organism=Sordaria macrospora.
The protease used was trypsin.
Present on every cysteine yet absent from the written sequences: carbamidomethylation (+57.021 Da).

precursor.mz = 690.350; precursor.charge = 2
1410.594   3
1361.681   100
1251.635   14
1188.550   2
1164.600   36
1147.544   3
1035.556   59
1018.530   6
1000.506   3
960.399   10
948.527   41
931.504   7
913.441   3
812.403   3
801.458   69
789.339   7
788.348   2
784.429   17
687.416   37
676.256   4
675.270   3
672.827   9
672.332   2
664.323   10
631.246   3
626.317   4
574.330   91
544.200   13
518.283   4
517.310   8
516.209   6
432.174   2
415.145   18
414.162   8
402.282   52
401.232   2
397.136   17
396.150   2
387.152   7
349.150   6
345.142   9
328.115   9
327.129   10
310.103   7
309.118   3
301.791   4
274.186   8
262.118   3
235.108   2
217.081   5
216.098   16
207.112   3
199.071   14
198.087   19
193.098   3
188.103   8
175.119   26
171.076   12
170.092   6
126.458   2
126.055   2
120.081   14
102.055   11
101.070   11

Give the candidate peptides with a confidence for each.
QSESFNIGDKVR
Confidence: firm

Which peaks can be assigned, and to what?
m/z 175.119: y1
m/z 274.186: y2
m/z 402.282: y3
m/z 517.310: y4
m/z 574.330: y5
m/z 687.416: y6
m/z 801.458: y7
m/z 401.232: y7^2
m/z 948.527: y8
m/z 1035.556: y9
m/z 518.283: y9^2
m/z 1164.600: y10
m/z 1251.635: y11
m/z 626.317: y11^2
m/z 216.098: b2
m/z 345.142: b3
m/z 432.174: b4
m/z 784.429: y7-17
m/z 931.504: y8-17
m/z 1018.530: y9-17
m/z 198.087: b2-18
m/z 199.071: b2-17
m/z 327.129: b3-18
m/z 328.115: b3-17
m/z 414.162: b4-18
m/z 415.145: b4-17
m/z 675.270: b6-18
m/z 676.256: b6-17
m/z 789.339: b7-17
m/z 960.399: b9-18
m/z 1188.550: b11-17
m/z 101.070: a1
m/z 188.103: a2
m/z 207.112: SF-28 internal
m/z 217.081: SE internal
m/z 235.108: SF internal
m/z 262.118: FN internal
m/z 349.150: SFN internal
m/z 102.055: E immonium
m/z 120.081: F immonium

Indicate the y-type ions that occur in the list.
y1, y2, y3, y4, y5, y6, y7, y8, y9, y10 and y11.

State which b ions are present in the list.
b2, b3 and b4.